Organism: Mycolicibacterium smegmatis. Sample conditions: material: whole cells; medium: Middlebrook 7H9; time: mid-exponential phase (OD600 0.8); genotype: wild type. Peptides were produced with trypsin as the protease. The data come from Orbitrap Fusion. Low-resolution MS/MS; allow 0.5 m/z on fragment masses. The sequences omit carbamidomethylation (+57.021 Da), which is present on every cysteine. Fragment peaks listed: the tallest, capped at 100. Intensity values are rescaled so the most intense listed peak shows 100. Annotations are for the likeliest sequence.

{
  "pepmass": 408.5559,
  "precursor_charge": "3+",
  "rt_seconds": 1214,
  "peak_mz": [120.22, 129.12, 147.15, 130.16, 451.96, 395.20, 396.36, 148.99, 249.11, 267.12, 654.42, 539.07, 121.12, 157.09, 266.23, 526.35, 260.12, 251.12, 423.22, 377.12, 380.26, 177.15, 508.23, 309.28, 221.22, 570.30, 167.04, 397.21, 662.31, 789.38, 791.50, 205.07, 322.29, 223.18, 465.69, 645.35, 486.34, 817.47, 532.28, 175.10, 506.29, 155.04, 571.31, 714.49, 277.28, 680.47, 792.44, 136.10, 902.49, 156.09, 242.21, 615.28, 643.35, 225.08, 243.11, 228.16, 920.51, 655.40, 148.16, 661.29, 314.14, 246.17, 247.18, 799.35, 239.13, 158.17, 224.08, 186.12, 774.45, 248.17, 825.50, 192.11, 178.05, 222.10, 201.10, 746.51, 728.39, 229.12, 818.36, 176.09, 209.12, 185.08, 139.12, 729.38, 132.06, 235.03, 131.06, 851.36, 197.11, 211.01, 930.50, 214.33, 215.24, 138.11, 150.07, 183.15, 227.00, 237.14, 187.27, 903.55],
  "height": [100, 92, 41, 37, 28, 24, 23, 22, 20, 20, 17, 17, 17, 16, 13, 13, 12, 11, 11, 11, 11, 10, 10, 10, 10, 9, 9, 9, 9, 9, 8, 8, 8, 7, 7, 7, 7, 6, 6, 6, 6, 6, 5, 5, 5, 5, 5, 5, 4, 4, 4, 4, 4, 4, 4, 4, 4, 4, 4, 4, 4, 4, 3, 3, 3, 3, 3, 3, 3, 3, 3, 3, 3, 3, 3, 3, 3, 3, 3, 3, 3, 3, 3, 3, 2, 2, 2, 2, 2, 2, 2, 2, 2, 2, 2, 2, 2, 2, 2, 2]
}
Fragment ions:
mz,ion
147.15,y1 +K
260.12,y2 +I
526.35,y4 +EH
654.42,y5 +K
791.50,y6 +H
920.51,y7 +E
539.07,y9²⁺ +GV
205.07,b2 +FG
570.30,b5 +VEH
129.12,y1-H2O
380.26,y3-NH3
508.23,y4-H2O
451.96,y7-H2O²⁺
177.15,a2
120.22,immonium F
655.40,y5+i
792.44,y6+i
Sequence: FGVEHKEHIK
Confidence: 99%
Chemical formula: C56H86N16O15 | Calculated monoisotopic mass: 1222.6459 Da | Intensity explained: 43% | Backbone bonds with an ion: 8 of 9 | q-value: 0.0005 | Protein's organism: Mycolicibacterium smegmatis | Observed mass: 1222.646 Da | Order not fixed by the main ion series: E7-H8